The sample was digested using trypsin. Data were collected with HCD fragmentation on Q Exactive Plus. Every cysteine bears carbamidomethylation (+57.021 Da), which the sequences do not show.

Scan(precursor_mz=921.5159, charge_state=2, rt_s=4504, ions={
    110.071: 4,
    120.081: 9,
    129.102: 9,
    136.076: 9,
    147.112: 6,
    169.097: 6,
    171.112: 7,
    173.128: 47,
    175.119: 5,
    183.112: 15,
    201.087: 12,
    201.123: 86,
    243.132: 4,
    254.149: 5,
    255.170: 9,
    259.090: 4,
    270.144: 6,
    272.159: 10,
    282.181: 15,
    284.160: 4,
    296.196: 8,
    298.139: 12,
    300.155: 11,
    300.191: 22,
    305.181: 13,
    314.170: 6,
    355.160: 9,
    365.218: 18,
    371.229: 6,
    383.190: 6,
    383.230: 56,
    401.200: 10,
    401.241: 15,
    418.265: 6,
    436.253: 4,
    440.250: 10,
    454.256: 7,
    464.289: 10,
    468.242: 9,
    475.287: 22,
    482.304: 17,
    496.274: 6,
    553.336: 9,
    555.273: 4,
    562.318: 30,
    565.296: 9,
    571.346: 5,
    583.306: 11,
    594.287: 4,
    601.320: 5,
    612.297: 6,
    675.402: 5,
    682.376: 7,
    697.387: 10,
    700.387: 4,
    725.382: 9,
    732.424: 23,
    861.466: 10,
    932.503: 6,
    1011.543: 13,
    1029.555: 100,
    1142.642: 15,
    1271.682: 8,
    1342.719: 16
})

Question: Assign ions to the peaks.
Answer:
| m/z | ion |
|---|---|
| 129.10 | y1-H2O |
| 147.11 | y1 |
| 169.10 | PA internal |
| 171.11 | VA internal |
| 173.13 | a2 |
| 183.11 | b2-H2O |
| 201.09 | AE internal |
| 201.12 | b2 |
| 243.13 | EI internal |
| 254.15 | TVA-H2O internal |
| 272.16 | TVA internal |
| 282.18 | b3-H2O |
| 298.14 | PAE internal |
| 300.16 | VAE internal |
| 300.19 | b3 |
| 305.18 | y3 |
| 314.17 | AEI internal |
| 355.16 | PAEG internal |
| 371.23 | VTVA internal |
| 383.23 | b4-H2O |
| 401.20 | TVAE internal |
| 401.24 | b4 |
| 418.27 | y4 |
| 468.24 | PAEGL internal |
| 475.29 | y5 |
| 553.34 | b6-H2O |
| 555.27 | PAEGLS internal |
| 562.32 | y6 |
| 571.35 | b6 |
| 675.40 | y7 |
| 682.38 | b7-H2O |
| 700.39 | b7 |
| 732.42 | y8 |
| 861.47 | y9 |
| 932.50 | y10 |
| 1011.54 | y11-H2O |
| 1029.56 | y11 |
| 1142.64 | y12 |
| 1271.68 | y13 |
| 1342.72 | y14 |

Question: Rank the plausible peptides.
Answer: SLVTVAEIPAEGLSGLGTK (confidence 0.99)

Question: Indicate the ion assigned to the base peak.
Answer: m/z 1029.555 is assigned as y11, that is, the last 11 residues (PAEGLSGLGTK), charge 1+.

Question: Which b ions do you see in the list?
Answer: b2, b3, b4, b6 and b7.

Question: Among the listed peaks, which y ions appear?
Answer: y1, y3, y4, y5, y6, y7, y8, y9, y10, y11, y12, y13 and y14.

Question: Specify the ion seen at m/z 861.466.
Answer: m/z 861.466 is due to y9, that is, the last 9 residues (EGLSGLGTK), charge 1+.